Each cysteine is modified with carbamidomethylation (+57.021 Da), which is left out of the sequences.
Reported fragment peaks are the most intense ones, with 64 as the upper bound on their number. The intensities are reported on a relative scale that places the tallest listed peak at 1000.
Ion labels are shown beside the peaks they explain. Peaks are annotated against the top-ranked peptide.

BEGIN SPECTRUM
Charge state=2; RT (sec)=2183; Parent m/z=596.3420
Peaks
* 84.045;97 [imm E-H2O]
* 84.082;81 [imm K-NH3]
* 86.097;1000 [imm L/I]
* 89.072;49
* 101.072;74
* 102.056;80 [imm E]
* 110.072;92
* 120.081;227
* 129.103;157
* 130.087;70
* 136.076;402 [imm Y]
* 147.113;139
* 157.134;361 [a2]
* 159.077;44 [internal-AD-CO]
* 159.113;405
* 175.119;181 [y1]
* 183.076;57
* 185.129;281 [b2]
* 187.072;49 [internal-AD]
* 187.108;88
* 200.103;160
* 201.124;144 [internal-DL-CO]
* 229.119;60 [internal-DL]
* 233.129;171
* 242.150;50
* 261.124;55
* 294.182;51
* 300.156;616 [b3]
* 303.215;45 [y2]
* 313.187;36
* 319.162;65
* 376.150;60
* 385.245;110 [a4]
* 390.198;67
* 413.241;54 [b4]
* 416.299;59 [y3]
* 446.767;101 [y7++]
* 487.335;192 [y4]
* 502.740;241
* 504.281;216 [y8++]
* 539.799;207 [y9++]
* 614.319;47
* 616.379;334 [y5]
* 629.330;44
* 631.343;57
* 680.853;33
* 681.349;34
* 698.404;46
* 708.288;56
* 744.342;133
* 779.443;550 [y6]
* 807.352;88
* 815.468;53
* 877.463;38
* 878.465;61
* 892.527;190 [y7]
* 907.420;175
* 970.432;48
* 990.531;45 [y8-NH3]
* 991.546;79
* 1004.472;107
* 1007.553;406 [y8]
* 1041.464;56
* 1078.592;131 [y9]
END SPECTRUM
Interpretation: LADLYEALKR - secure
Modified residues: none
Theoretical neutral mass: 1190.6659 Da
Mass error: +3.0 ppm
Cleavages seen: 9 of 9
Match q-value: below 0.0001
From protein: 2-oxoglutarate dehydrogenase E1 component (sucA, A0A6L9JM94)
Observed mass: 1190.669 Da

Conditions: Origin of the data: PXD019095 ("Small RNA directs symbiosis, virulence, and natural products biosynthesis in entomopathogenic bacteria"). Source organism: Photorhabdus laumondii. The sample was digested using trypsin. Spectra from Q Exactive.